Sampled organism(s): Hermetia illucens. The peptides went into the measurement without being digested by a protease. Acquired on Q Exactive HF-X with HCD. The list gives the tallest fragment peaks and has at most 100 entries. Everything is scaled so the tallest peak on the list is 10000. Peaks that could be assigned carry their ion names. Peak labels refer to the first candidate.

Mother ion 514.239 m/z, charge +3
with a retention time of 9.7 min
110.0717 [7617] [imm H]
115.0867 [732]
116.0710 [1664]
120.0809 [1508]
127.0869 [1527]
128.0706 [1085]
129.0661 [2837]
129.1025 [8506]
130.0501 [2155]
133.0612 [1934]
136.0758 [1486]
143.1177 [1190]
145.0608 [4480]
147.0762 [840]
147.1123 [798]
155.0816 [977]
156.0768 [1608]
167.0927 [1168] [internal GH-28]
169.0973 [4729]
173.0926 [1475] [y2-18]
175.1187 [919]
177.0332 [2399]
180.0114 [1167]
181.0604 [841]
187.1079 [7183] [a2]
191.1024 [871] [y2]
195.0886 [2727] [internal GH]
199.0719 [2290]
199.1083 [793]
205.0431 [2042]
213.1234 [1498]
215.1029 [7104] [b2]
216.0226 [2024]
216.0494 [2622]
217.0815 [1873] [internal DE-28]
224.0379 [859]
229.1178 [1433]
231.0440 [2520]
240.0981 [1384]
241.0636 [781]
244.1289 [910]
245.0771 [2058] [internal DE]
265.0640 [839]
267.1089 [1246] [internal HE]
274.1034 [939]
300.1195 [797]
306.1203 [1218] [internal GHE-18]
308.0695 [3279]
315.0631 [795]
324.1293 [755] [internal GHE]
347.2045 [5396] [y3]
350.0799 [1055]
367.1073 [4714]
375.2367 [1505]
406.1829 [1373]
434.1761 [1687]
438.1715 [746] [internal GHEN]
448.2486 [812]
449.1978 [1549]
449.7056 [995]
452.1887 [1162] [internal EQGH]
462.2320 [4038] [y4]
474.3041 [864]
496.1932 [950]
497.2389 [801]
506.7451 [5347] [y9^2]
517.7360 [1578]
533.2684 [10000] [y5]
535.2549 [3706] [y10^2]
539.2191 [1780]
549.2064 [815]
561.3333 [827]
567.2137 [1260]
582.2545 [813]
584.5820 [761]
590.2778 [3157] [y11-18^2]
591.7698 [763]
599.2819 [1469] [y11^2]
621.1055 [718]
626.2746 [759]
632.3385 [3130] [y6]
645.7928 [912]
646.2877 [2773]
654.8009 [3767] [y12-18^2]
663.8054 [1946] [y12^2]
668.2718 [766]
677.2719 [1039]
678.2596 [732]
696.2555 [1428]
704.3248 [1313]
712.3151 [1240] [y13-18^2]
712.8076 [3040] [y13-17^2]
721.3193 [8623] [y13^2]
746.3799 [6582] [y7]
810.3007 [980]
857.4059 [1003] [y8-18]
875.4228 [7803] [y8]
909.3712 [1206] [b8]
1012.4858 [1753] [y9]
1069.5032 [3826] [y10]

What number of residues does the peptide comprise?
14 residues long.

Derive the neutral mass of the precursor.
Neutral mass = 3 × (m/z − 1.00728) = 1539.695 Da.

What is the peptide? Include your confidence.
1) VDEQGHENVADRTA, probability 99%

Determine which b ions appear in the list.
b2 and b8.

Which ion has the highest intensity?
The m/z 533.2684 peak is y5, meaning the last 5 residues (ADRTA), charge 1+.